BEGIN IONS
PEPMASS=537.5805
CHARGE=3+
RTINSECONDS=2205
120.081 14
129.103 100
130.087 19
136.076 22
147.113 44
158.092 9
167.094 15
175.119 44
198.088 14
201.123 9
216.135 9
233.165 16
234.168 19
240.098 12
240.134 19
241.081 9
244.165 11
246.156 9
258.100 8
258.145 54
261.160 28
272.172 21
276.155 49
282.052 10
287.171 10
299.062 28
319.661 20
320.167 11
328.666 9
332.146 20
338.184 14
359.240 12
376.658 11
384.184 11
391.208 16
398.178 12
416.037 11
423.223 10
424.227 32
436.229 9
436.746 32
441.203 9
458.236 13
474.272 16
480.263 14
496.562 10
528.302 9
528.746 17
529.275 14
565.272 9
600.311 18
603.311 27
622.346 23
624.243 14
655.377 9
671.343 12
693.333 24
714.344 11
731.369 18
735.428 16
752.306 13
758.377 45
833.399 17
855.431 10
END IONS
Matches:
1. HH(+57.02)YEQQQEDLAR (long shot)
2. (+57.02)-HHYEQQQEDLAR (long shot)
3. H(+57.02)HYEQQQEDLAR (long shot)
Peak identities, assuming the first: 136.076 is Y immonium; 158.092 is y1-17; 175.119 is y1; 246.156 is y2; 332.146 is b2; 359.240 is y3; 376.658 is b5^2; 474.272 is y4; 603.311 is y5; 624.243 is b4; 714.344 is y6-17; 731.369 is y6; 752.306 is b5

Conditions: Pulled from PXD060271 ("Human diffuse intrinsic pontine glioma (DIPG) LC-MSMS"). In terms of species, the sample is from Homo sapiens. Sample details: material: cells; extract: anti-Flag immunoprecipitation. The peptides result from digestion with trypsin. Spectra were acquired by HCD fragmentation; the instrument was Q Exactive HF.